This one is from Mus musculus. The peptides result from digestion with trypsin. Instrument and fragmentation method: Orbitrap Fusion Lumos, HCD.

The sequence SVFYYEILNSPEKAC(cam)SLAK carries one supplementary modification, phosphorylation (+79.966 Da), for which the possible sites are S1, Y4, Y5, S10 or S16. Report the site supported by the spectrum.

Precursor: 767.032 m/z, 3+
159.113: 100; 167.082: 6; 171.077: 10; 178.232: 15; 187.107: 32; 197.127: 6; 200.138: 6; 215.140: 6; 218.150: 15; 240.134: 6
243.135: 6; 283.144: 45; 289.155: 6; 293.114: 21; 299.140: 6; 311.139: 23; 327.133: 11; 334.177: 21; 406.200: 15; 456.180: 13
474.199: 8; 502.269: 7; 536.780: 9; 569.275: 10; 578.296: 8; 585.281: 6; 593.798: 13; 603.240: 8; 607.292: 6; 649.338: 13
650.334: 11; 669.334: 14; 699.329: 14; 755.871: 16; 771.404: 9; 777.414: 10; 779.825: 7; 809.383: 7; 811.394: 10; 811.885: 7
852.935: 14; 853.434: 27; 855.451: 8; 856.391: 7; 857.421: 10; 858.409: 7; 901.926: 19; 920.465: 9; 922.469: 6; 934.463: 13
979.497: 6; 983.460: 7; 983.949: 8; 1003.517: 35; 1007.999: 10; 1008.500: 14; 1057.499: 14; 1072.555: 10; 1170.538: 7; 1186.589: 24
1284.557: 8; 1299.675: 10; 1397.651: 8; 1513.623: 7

The site of modification is S10; the peptide is SVFYYEILNS(ph)PEKAC(cam)SLAK. S10 accounts for y12(2+) at 699.329, y13(2+) at 755.871 and y11 at 1284.557, which Y5 cannot do. When tested against y12(2+) at 699.329, y13(2+) at 755.871 and y15(2+) at 901.926, the placement at S10 holds and the placement at Y4 does not. For y6 at 649.338, y7 at 777.414 and y9 at 1003.517, S10 gives a match and placement on S16 gives none.

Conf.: 99%
Marked peaks: a2 (159.11), FY-CO internal (283.14), y9 (1003.52), b2 (187.11), y15-H3PO4(2+)+i (853.43), y11-H3PO4 (1186.59), FY internal (311.14), b3 (334.18), YE internal (293.11), y15(2+) (901.93), y13(2+) (755.87), YEI internal (406.20), y2 (218.15), y15-H3PO4(2+) (852.94), y17-H3PO4(2+)+i (1008.50), y12(2+) (699.33), YYE internal (456.18), y16-H3PO4(2+) (934.46), y11-H3PO4(2+) (593.80), y6 (649.34), YY internal (327.13), y12-H3PO4(2+) (650.33), y7 (777.41), y14-H2O(2+) (811.39), y12-H3PO4 (1299.68), y17-H3PO4(2+) (1008.00), y10-H3PO4 (1072.56), y14-H3PO4(2+) (771.40), y10-H3PO4(2+) (536.78), y5 (578.30), y11 (1284.56), y12 (1397.65), y16(2+) (983.46), y14-NH3(2+) (811.89), y9(2+) (502.27), y10 (1170.54), YY-CO internal (299.14), y2-H2O (200.14), EI internal (243.14), EI-CO internal (215.14)